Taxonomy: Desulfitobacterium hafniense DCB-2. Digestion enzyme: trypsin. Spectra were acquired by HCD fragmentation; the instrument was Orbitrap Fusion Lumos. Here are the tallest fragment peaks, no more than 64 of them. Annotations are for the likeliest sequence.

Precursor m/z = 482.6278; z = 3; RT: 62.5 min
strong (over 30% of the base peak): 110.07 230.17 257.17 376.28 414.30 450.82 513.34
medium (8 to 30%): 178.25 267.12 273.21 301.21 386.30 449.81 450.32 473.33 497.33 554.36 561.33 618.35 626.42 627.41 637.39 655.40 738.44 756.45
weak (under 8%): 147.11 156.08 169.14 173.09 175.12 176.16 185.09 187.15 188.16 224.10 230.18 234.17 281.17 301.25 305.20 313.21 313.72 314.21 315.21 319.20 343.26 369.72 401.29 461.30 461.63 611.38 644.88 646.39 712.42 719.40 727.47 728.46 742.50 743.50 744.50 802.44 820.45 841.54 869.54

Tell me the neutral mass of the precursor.
In daltons, 1444.862, from (m/z − 1.00728) × 3.

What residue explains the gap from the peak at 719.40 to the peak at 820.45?
Subtraction gives 101.05, which matches the residue mass of threonine (T) (101.05).

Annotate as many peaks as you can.
ion	m/z
imm H	110.07
whole tag	230.17
y2++	257.17
a1	273.21
b1	301.21
y3-NH3++	305.20
y3++	313.72
y1	376.28
a2	386.30
b2	414.30
precursor-CH4SO+++	461.30
precursor-CH4SO+++ 13C	461.63
b3-CH4SO	497.33
y2	513.34
b4-CH4SO	554.36
b3	561.33
b4	618.35
y3	626.42
b5-CH4SO	655.40
b5	719.40
y4	727.47
b6-CH4SO	756.45
b6-H2O	802.44
b6	820.45
b7-CH4SO	869.54

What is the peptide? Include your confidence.
[TMT6plex]-AIM[Oxidation]GTTLHK[TMT6plex] (high, 99%)

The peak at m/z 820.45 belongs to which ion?
It is b6 at m/z 820.45: the first 6 residues (AIMGTT), charge 1+.

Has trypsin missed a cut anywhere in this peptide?
Count: 0.

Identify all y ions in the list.
y1, y2, y3 and y4.